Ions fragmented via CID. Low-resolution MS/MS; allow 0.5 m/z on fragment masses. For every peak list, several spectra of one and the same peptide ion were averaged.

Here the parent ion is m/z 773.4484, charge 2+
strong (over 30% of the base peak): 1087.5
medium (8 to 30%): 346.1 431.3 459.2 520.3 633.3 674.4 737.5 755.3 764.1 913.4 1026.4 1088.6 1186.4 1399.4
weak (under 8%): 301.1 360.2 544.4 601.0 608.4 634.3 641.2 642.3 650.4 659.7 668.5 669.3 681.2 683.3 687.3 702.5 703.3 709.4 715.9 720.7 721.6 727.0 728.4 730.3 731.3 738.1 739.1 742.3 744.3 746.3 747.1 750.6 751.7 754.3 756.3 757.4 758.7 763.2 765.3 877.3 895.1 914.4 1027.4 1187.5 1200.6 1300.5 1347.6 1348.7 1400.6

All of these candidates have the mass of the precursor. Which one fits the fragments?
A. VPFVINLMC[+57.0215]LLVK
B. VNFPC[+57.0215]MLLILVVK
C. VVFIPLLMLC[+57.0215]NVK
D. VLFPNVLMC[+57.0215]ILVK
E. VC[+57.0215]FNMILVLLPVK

Option: C; peptide: VVFIPLLMLC[+57.0215]NVK.

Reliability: almost certain
Ions assigned: {"b3": 346.1, "y3": 360.2, "a4": 431.3, "b4": 459.2, "y4": 520.3, "y5": 633.3, "y5 M+1": 634.3, "b6": 669.3, "y11^2": 674.4, "y6": 764.1, "y7": 877.3, "b8": 913.4, "b8 M+1": 914.4, "b9": 1026.4, "b9 M+1": 1027.4, "y9": 1087.5, "y9 M+1": 1088.6, "b10": 1186.4, "b10 M+1": 1187.5, "y10": 1200.6, "b11": 1300.5, "y11": 1347.6, "y11 M+1": 1348.7, "b12": 1399.4, "b12 M+1": 1400.6}